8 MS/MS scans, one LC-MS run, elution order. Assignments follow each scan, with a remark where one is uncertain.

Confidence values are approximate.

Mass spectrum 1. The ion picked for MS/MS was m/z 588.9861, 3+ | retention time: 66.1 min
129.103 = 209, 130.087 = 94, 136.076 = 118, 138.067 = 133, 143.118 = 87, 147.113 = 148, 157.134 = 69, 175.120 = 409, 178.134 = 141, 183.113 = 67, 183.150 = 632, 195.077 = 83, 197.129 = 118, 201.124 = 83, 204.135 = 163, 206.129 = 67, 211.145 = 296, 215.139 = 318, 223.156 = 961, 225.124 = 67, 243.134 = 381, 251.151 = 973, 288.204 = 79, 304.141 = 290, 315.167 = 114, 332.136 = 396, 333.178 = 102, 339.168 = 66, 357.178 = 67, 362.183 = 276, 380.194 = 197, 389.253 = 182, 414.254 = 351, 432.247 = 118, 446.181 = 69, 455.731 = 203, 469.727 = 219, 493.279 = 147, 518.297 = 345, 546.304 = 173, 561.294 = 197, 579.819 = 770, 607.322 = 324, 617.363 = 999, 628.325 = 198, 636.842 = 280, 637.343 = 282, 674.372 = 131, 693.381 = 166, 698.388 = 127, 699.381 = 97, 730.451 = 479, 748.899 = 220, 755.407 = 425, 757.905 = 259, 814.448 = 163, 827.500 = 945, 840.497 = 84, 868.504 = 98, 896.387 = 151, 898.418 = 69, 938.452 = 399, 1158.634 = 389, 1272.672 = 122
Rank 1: HLEINPD(-h2o)HPIVETLR
Confidence: 85%
Alternative assignments: none found
Matched intensity: 77%; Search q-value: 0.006; Source protein: Heat shock protein HSP 90-beta (HSP90AB1, P08238)
Explained peaks: {"y5": 617.363, "b2": 251.151, "a2": 223.156, "y7": 827.500, "y10++": 579.819, "internal PI-CO": 183.150, "y6": 730.451, "y1": 175.120, "b8": 938.452, "internal PD(-h2o)H": 332.136, "y10": 1158.634, "internal LE": 243.134, "y7++": 414.254, "y4": 518.297, "b5": 607.322, "internal TL": 215.139, "internal PI": 211.145, "y11++ 13C": 637.343, "y11++": 636.842, "b3-H2O": 362.183, "y13++": 757.905, "y13-H2O++": 748.899, "b8++": 469.727, "y11-NH3++": 628.325, "b3": 380.194, "y3": 389.253, "y12++": 693.381, "y14++": 814.448, "b4": 493.279, "y11": 1272.672, "internal TL-H2O": 197.129, "internal PD(-h2o)": 195.077, "y2": 288.204, "internal NPD(-h2o)H": 446.181, "internal LE-H2O": 225.124, "internal EIN": 357.178, "internal EIN-H2O": 339.168}

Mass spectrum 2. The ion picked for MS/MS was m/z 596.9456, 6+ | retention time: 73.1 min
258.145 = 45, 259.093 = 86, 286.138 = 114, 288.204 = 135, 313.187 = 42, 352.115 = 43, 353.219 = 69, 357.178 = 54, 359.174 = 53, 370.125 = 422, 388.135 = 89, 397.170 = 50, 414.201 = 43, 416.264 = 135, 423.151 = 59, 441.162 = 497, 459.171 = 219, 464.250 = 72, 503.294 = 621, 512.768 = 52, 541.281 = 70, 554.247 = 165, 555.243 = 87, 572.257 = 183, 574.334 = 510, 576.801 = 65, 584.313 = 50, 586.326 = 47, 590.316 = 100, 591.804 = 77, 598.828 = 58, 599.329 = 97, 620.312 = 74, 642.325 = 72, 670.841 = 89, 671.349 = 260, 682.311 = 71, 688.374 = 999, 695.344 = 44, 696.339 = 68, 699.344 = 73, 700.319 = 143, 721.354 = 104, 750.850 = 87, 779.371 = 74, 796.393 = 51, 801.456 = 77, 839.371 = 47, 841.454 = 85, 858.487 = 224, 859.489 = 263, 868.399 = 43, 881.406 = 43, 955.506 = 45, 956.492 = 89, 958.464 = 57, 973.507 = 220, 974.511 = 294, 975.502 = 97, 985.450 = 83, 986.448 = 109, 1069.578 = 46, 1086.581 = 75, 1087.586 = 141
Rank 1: GLTEGLHGFHVHEFGDNTAGC(cam)TSAGPH(cam)FNPLSR
Confidence: 35%
Alternative assignments: none found
Explained peaks: {"y12++": 670.841, "y13++": 750.850, "y11++": 620.312, "y14++": 779.371, "y7++": 464.250, "y9++": 541.281, "y10++": 576.801, "y8++": 512.768, "y5": 586.326}

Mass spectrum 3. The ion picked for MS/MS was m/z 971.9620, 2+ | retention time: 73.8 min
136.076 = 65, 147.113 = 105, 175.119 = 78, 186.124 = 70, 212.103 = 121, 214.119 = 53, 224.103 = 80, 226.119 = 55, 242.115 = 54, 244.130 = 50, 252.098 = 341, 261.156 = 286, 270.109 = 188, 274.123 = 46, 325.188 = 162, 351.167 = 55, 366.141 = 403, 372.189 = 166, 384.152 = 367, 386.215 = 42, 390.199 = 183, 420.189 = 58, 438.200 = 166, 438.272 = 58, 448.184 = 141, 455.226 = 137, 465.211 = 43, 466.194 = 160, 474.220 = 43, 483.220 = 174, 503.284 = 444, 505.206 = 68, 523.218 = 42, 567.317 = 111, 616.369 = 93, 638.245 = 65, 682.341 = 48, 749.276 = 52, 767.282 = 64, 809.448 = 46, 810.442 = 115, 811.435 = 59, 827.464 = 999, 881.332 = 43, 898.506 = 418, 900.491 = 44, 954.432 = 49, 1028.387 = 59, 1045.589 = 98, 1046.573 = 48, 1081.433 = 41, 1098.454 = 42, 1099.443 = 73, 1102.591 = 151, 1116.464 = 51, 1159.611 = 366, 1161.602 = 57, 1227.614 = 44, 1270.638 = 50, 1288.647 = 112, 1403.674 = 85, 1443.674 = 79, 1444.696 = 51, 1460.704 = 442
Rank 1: D(-h2o)ATNVGDEGGFAPNILENK
Confidence: 65%
Alternative assignments: DAT(-h2o)NVGDEGGFAPNILENK (20%)
Positional isomers that this scan does not fully resolve.
Source protein: Alpha-enolase (ENO1, P06733)
Explained peaks for the leading candidate: {"y7": 827.464, "y4": 503.284, "y14": 1460.704, "y8": 898.506, "b4-H2O": 366.141, "b4": 384.152, "y11": 1159.611, "b3-H2O": 252.098, "y2": 261.156, "b3": 270.109, "y3": 390.199, "b5": 483.220, "y3-H2O": 372.189, "internal PNI": 325.188, "b5-NH3": 466.194, "y10": 1102.591, "a5": 455.226, "internal PN": 212.103, "y7-NH3": 810.442, "y12": 1288.647, "internal PNILE": 567.317, "y1": 147.113, "y5": 616.369, "y13": 1403.674, "y14-NH3": 1443.674, "b12-NH3": 1099.443, "internal NV-CO": 186.124, "b7-NH3": 638.245, "b8-NH3": 767.282, "b11-NH3": 1028.387, "internal PNIL": 438.272, "a3": 242.115, "internal NV": 214.119, "b12": 1116.464, "y12-H2O": 1270.638, "y2-NH3": 244.130, "y7-H2O": 809.448, "b5-H2O": 465.211, "b10-NH3": 881.332, "b12-H2O": 1098.454, "b6-NH3": 523.218}

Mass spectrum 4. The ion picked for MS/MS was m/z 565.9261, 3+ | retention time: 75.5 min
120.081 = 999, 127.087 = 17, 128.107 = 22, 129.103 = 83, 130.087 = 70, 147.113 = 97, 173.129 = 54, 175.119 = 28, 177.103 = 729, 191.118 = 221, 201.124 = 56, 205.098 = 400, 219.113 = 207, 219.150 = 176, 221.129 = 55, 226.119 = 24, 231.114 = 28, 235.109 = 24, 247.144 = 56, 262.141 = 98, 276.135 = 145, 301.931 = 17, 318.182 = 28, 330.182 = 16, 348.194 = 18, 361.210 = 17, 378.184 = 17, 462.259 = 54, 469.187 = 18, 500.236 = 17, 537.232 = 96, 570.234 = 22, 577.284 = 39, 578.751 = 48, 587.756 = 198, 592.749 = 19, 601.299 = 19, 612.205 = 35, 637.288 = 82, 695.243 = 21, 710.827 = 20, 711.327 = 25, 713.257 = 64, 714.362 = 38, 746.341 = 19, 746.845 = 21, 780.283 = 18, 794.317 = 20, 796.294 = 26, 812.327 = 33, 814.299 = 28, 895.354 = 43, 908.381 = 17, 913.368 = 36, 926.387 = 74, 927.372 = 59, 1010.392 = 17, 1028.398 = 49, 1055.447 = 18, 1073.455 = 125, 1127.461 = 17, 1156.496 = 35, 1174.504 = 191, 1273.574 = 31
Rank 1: GFAFVTFD(-h2o)DHDTVDK
Confidence: 45%
Alternative assignments: GFAFVTFDD(-h2o)HDTVDK (45%)
Positional isomers that this scan does not fully resolve.
Source protein: Heterogeneous nuclear ribonucleoprotein A3 (HNRNPA3, P51991)
Explained peaks for the leading candidate: {"immonium F": 120.081, "a2": 177.103, "b2": 205.098, "internal FA-CO": 191.118, "internal FA": 219.113, "y10++": 587.756, "y10": 1174.504, "internal FV-CO": 219.150, "b3": 276.135, "y9": 1073.455, "y2": 262.141, "y1": 147.113, "y9++": 537.232, "y1-H2O": 129.103, "y11++": 637.288, "y8": 926.387, "y1-NH3": 130.087, "internal VT": 201.124, "internal FV": 247.144, "internal VT-CO": 173.129, "y4": 462.259, "y10-H2O++": 578.751, "y5": 577.284, "y10-H2O": 1156.496, "y11": 1273.574, "internal AFV": 318.182, "y12++ 13C": 711.327, "y13++ 13C": 746.845, "y12++": 710.827, "y13++": 746.341, "y9-H2O": 1055.447, "internal FVT": 348.194, "y3": 361.210, "y8-H2O": 908.381, "internal FVT-H2O": 330.182}

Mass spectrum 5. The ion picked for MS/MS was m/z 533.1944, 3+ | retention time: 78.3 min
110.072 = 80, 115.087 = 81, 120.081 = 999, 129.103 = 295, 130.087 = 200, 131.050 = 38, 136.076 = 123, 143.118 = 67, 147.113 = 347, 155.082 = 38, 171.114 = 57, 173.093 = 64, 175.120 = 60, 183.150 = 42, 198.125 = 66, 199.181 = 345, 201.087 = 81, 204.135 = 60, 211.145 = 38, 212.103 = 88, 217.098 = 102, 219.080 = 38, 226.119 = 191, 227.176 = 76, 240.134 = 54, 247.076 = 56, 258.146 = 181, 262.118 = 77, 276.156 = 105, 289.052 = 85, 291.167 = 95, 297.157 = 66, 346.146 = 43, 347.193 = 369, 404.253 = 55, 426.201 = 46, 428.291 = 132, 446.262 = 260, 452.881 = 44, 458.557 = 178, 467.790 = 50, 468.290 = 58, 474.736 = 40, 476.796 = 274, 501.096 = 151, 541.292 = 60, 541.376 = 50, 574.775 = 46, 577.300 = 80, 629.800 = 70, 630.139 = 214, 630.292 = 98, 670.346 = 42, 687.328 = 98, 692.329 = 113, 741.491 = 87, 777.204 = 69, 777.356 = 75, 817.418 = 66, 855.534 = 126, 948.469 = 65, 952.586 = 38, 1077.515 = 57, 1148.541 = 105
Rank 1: FNADEFEDMVAEK + an iron(III) ion in place of three protons (+52.911 Da) (site open)
Confidence: 90%
Alternative assignments: none found
Source protein: Large ribosomal subunit protein uL16 (RPL10, P27635)
Explained peaks: {"immonium F": 120.081, "y3": 347.193, "y1": 147.113, "y1-H2O": 129.103, "y4": 446.262, "b5": 630.139, "y1-NH3": 130.087, "y2-H2O": 258.146, "b4": 501.096, "y6": 692.329, "y2": 276.156, "internal AE": 201.087, "y5": 577.300, "b2": 262.118, "b6": 777.204, "internal VA-CO": 143.118, "internal AE-CO": 173.093, "internal VA": 171.114, "internal DM": 247.076, "internal DMV": 346.146, "internal DM-CO": 219.080}

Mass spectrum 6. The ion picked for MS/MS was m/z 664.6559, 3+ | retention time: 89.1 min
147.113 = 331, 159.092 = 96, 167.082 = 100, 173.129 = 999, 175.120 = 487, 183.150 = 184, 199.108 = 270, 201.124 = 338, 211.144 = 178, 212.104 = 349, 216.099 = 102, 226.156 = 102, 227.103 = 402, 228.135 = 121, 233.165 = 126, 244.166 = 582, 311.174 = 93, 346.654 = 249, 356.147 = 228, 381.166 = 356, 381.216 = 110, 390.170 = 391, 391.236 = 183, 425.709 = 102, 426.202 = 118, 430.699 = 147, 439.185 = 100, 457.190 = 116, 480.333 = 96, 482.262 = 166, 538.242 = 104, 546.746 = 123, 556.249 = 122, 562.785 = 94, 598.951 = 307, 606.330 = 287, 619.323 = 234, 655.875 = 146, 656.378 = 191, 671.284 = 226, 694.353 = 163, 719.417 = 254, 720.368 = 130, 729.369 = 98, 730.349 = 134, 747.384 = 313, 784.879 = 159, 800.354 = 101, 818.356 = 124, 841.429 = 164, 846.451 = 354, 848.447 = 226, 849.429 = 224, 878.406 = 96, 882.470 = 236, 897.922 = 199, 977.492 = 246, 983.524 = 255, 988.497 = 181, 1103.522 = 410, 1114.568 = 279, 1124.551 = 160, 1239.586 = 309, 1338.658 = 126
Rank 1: PNVDEHSVMTYLSQFPK
Confidence: 99%
Alternative assignments: none found
Matched intensity: 32%; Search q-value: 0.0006
Explained peaks: {"y2": 244.166, "b7++": 390.170, "b7-H2O++": 381.166, "b2": 212.104, "y1": 147.113, "y5": 606.330, "y9": 1114.568, "y8": 983.524, "y6": 719.417, "b6++": 346.654, "y7": 882.470, "y3": 391.236, "b8-H2O++": 430.699, "b10-H2O++": 546.746, "b4": 426.202, "y2-H2O": 226.156, "b8": 878.406, "b3": 311.174}

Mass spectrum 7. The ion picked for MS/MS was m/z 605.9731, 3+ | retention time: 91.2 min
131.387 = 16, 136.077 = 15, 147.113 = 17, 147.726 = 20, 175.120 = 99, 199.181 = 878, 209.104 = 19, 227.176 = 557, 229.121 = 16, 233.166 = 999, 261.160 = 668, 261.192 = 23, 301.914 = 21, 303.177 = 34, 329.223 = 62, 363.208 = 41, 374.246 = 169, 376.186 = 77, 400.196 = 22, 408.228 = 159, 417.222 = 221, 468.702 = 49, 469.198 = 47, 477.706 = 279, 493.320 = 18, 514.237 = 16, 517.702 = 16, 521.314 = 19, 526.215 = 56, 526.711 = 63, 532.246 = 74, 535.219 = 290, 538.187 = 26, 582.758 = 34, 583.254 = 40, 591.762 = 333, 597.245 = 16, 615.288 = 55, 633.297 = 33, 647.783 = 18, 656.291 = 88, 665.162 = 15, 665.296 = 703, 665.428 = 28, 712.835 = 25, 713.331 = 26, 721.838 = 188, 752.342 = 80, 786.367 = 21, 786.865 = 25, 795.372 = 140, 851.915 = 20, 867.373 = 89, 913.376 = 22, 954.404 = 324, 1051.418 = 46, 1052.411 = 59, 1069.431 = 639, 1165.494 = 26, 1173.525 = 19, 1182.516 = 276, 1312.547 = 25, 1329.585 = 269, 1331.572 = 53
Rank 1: ILFIFIDSD(-h2o)HTDNQR
Confidence: 35%
Alternative assignments: ILFIFIDSDHT(-h2o)DNQR (30%); ILFIFIDSDHTD(-h2o)NQR (20%)
Positional isomers that this scan does not fully resolve.
Source protein: Protein disulfide-isomerase (P4HB, P07237)
Explained peaks for the leading candidate: {"internal LF-CO": 233.166, "a2": 199.181, "y11++": 665.296, "internal LF": 261.160, "y9": 1069.431, "b2": 227.176, "y10++": 591.762, "y8": 954.404, "y9++": 535.219, "y8++": 477.706, "y10": 1182.516, "y11": 1329.585, "y3": 417.222, "y12++": 721.838, "b3": 374.246, "internal FIF": 408.228, "y13++": 795.372, "y1": 175.120, "y7": 867.373, "y11-H2O++": 656.291, "y6-H2O": 752.342, "internal FID": 376.186, "y4": 532.246, "y9-NH3++": 526.711, "y9-NH3": 1052.411, "y9-H2O++": 526.215, "y5-H2O": 615.288, "y8-H2O++": 468.702, "y8-NH3++": 469.198, "y9-H2O": 1051.418, "y10-NH3++": 583.254, "y10-H2O++": 582.758, "y2": 303.177, "y5": 633.297, "y10-NH3": 1165.494, "y12-NH3++": 713.331, "y12-H2O++": 712.835, "y13-NH3++": 786.865, "y11-NH3": 1312.547, "y3-NH3": 400.196, "y13-H2O++": 786.367, "y14++": 851.915, "internal LFIF": 521.314, "y4-H2O": 514.237}

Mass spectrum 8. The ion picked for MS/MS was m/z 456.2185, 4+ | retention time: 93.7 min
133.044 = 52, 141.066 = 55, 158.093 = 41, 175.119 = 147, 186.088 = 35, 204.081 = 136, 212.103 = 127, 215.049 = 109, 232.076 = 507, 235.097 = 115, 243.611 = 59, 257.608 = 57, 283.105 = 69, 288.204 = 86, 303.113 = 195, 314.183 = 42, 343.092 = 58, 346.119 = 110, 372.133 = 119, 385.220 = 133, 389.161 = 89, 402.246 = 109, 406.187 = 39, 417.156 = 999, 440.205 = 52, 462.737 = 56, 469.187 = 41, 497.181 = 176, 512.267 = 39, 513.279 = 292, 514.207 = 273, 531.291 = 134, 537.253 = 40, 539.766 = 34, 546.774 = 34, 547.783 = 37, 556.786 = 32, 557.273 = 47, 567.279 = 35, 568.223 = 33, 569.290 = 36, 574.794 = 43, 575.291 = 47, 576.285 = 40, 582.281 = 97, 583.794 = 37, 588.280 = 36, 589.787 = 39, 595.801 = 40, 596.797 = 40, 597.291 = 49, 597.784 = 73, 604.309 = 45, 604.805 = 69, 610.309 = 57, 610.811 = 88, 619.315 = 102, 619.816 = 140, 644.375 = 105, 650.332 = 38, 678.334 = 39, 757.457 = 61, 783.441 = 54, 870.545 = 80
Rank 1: unassigned

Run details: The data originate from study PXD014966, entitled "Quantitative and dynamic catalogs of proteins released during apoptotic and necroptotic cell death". The sample analysed here came from Homo sapiens. The sample: time: 7 h; method: label-free. Enzyme: trypsin. The technique used to fragment the peptides was HCD.